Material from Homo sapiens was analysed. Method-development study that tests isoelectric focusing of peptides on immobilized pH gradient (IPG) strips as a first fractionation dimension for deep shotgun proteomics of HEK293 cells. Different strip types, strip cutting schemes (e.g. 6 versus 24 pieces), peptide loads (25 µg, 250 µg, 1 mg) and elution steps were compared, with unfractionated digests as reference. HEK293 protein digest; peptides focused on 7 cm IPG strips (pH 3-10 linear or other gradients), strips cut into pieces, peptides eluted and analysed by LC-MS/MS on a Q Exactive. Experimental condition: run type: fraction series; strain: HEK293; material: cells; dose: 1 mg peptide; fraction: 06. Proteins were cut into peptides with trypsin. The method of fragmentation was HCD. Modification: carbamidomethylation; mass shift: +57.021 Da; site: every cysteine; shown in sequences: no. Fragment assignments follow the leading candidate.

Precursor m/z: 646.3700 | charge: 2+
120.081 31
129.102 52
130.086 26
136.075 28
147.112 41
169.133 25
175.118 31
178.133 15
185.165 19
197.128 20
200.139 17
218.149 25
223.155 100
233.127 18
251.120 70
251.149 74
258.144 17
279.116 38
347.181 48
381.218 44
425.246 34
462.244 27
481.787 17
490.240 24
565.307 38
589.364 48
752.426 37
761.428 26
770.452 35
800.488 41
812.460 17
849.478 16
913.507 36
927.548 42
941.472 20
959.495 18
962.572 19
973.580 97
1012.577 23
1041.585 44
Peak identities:
y1-H2O: 129.102
y1-NH3: 130.086
y1: 147.112
a2: 223.155
b2: 251.149
y2-H2O: 258.144
b3-H2O: 347.181
b4: 462.244
y9: 927.548
y10: 1041.585
Matches: {"HINPVAASLIQ[Deamidated]K": "probable"}
Modified residues: deamidation on Q11
Calculated monoisotopic mass: 1290.7296 Da
Precursor error: -3.2 ppm
Protein match: Serine/threonine-protein kinase PLK1 (PLK1, P53350)
Protein positions: 273-284
Species: Homo sapiens
Stretches of unproven order: H1-I2, V5-Q11